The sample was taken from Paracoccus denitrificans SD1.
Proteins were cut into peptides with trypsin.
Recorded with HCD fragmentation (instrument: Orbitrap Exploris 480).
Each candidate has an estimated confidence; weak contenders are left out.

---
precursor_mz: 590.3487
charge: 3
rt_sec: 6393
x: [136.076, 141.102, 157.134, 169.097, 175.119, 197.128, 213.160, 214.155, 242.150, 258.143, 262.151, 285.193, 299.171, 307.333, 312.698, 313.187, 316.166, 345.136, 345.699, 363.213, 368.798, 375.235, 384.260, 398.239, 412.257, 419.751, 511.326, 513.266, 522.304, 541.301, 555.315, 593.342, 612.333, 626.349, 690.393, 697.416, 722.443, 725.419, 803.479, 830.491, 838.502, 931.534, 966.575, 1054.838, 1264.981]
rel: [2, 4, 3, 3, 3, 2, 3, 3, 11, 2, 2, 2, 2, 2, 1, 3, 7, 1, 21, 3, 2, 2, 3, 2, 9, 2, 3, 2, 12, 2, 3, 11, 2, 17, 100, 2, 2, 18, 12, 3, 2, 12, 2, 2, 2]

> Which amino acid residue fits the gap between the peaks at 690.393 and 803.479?
The distance between the peaks is 113.086, which fits the residue mass of leucine or isoleucine (L/I), 113.084.

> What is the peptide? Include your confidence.
LAGAVVDVIQIPAFLSR
Certainty: confident, 99%
Not ruled out: none found

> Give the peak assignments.
690.393: y6 | 345.699: y6(2+) | 725.419: b8 | 626.349: b7 | 931.534: y8 | 522.304: y4 | 803.479: y7 | 593.342: y5 | 242.150: b3 | 412.257: b5 | 316.166: int(PAF) | 141.102: int(PA-CO) | 313.187: b4 | 213.160: int(VI) | 384.260: a5 | 175.119: y1 | 214.155: a3 | 511.326: b6 | 169.097: int(PA) | 157.134: a2 | 299.171: int(AGAV) | 375.235: y3 | 262.151: y2 | 838.502: b9 | 285.193: a4

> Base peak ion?
m/z 690.393 corresponds to y6, i.e. the last 6 residues (PAFLSR), charge 1+.

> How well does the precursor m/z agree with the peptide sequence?
Error -0.2 ppm vs. calculated m/z 590.3488.

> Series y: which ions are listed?
y1, y2, y3, y4, y5, y6, y7 and y8.

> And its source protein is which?
2-dehydro-3-deoxyphosphooctonate aldolase (kdsA, A1B1E4), residues 102 to 118.